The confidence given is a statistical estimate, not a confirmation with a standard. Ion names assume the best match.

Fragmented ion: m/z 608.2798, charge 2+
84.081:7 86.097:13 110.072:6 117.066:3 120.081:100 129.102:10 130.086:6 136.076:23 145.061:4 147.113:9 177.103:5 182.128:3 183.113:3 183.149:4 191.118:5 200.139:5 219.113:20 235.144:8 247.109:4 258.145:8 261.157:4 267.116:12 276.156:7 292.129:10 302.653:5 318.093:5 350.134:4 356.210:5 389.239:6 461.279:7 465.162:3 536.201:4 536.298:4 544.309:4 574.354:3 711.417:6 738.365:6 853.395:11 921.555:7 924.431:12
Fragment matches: 84.081 = imm(K-NH3), 86.097 = imm(L/I), 117.066 = a(2), 120.081 = imm(F), 129.102 = y(1)-H2O, 130.086 = y(1)-NH3, 145.061 = b(2), 147.113 = y(1), 191.118 = int FA-CO, 219.113 = int FA, 258.145 = y(2)-H2O, 261.157 = int FI, 276.156 = y(2), 292.129 = b(3), 318.093 = int DSD, 350.134 = int SDF, 389.239 = y(3), 465.162 = int DSDF, 738.365 = y(6), 853.395 = y(7), 924.431 = y(8)
Best hit: SGFADSDFIEK [secure, 99%]
Mods: none | Mass error: -0.4 ppm | Matched intensity: 68% | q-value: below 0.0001 | Source protein: Sorting nexin 2 (EmuJ_000828200, A0A068Y7D1) | Protein's organism: Echinococcus multilocularis | Neutral mass: 1214.545 Da

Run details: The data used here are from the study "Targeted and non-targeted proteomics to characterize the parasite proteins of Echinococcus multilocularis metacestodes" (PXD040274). The biological material was derived from Echinococcus multilocularis. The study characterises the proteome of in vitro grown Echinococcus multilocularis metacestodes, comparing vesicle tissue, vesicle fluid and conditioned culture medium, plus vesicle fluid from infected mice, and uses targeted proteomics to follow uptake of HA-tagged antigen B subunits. Sample details: material: metacestode vesicle tissue; method: nanoLC C18, Q Exactive, data-dependent label-free. The proteins had been digested by trypsin. Ion dissociation was performed by HCD.